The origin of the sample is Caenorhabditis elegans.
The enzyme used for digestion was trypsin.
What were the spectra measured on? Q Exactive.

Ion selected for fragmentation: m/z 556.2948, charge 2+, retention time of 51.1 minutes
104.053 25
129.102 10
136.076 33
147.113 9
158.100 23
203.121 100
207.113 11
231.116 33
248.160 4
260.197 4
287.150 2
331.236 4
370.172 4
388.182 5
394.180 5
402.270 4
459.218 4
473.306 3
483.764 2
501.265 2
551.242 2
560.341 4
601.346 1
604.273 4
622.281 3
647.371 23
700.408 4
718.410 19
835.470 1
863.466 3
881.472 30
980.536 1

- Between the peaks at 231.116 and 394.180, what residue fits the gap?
  Between the peaks lies a gap of 163.064, matching tyrosine (Y), for which the residue mass is 163.063.

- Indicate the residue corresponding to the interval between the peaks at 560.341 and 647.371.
  The separation is 87.030, consistent with serine (S) at residue mass 87.032.

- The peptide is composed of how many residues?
  11 residues.

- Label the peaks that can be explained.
  - 147.113: y1
- 260.197: y2
- 331.236: y3
- 402.270: y4
- 473.306: y5
- 560.341: y6
- 647.371: y7
- 718.410: y8
- 881.472: y9
- 980.536: y10
- 231.116: b2
- 394.180: b3
- 129.102: y1-18
- 863.466: y9-18
- 203.121: a2
- 104.053: imm M
- 136.076: imm Y

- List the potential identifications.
  MVYASSAAAIK (very strong, 99%)